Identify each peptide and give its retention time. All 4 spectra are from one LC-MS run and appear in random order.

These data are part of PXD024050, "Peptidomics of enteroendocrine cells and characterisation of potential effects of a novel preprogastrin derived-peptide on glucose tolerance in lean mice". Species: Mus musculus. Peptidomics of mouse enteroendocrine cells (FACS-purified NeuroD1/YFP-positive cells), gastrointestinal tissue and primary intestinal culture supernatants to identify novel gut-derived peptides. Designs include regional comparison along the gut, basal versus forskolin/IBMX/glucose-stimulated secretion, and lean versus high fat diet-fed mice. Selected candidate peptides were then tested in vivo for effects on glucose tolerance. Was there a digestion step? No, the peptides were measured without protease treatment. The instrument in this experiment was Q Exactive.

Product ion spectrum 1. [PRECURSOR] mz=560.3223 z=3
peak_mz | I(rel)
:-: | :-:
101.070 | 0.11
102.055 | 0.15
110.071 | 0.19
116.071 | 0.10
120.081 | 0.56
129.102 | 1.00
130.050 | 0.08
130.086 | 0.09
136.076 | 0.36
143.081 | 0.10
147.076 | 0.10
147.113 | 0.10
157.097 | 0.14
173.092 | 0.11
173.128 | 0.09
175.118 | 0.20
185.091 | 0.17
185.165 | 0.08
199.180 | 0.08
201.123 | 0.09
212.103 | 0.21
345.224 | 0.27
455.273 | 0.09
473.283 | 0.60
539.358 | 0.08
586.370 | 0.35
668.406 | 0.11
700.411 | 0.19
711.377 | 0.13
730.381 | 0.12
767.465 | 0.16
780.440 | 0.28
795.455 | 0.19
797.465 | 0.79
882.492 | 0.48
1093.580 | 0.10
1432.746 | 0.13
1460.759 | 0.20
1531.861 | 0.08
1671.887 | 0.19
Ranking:
1. SPLKLEVDPNIQAVR: confident, 99%
Labelled peaks: 797.465 (y7); 473.283 (y4); 882.492 (b8); 586.370 (y5); 780.440 (y7-NH3); 345.224 (y3); 212.103 (internal PN); 175.118 (y1); 700.411 (y6); 185.091 (b2); 767.465 (b7); 102.055 (imm. E); 157.097 (a2); 668.406 (b6); 101.070 (imm. Q); 1093.580 (b10); 455.273 (y4-H2O); 539.358 (b5)
tR = 46.6 min

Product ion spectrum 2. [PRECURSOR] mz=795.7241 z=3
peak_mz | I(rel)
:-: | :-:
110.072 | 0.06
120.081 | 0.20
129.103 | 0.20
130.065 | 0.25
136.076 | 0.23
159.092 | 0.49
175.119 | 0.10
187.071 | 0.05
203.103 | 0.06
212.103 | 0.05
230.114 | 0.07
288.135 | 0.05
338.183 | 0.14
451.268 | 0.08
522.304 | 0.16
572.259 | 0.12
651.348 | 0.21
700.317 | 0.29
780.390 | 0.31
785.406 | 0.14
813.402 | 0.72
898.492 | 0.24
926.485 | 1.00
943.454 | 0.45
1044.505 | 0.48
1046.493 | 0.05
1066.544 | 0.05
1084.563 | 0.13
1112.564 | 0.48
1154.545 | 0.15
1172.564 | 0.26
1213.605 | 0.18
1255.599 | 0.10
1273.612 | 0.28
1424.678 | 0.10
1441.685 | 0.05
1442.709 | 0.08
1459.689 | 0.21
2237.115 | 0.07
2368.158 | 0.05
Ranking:
1. RGWGDQLIWTQTYEEALYR: confident, 99%
Labelled peaks: 926.485 (b8); 813.402 (b7); 159.092 (imm. W); 1112.564 (b9); 1044.505 (y8); 943.454 (y7); 780.390 (y6); 700.317 (b6); 1273.612 (y10); 1172.564 (y9); 898.492 (a8); 136.076 (imm. Y); 651.348 (y5); 1459.689 (y11); 1213.605 (b10); 522.304 (y4); 1154.545 (y9-H2O); 338.183 (y2); 785.406 (a7); 1084.563 (a9); 572.259 (b5); 175.119 (y1); 1255.599 (y10-H2O); 1442.709 (b12); 451.268 (y3); 230.114 (internal TQ); 1441.685 (y11-H2O); 288.135 (internal WT); 212.103 (internal TQ-H2O)
tR = 63.3 min

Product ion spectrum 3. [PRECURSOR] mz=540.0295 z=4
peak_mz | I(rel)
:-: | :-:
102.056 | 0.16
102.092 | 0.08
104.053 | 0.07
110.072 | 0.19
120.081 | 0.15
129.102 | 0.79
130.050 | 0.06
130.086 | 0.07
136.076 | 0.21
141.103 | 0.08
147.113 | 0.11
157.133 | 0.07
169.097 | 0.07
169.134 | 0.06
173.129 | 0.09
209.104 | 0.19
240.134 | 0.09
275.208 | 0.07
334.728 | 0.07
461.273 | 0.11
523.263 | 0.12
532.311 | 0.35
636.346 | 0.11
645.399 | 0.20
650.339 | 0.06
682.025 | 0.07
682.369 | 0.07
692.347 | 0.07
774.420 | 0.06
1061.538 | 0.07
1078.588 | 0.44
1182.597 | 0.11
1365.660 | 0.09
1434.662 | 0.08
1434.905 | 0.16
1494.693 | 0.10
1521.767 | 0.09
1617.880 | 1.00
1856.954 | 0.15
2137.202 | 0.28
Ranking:
1. AHSNILKTAMDNSEIAGEKK: confident, 99%
Labelled peaks: 129.102 (y1-H2O); 532.311 (y5); 645.399 (y6); 110.072 (imm. H); 209.104 (b2); 102.056 (imm. E); 523.263 (b5); 1182.597 (b11); 636.346 (b6); 147.113 (y1); 461.273 (y4); 1494.693 (b14-H2O); 1365.660 (b13-H2O); 1521.767 (y14); 130.086 (y1-NH3); 275.208 (y2); 104.053 (imm. M); 650.339 (y18+++)
tR = 34.1 min

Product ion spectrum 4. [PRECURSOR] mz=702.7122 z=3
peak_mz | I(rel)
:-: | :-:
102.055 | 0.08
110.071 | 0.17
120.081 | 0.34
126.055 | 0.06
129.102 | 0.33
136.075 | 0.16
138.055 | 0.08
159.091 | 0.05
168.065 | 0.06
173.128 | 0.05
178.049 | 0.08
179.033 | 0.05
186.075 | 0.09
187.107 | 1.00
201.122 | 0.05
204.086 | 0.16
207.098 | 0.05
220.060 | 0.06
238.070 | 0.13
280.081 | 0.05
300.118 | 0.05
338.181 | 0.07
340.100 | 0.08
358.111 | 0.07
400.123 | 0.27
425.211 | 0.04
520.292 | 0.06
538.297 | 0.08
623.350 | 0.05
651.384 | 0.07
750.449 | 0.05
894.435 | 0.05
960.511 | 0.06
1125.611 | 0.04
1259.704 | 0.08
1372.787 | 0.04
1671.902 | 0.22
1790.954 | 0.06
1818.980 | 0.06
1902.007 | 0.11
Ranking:
1. LSHSLLVTLASHLPSDFTPA: confident, 99%
Labelled peaks: 187.107 (y2); 120.081 (imm. F); 1671.902 (b16); 110.071 (imm. H); 1902.007 (b18-H2O); 538.297 (b5); 1259.704 (b12); 651.384 (b6); 338.181 (b3); 960.511 (b18++); 1818.980 (b17); 300.118 (internal PSD); 201.122 (b2); 173.128 (a2); 750.449 (b7); 425.211 (b4); 1372.787 (b13)
tR = 65.0 min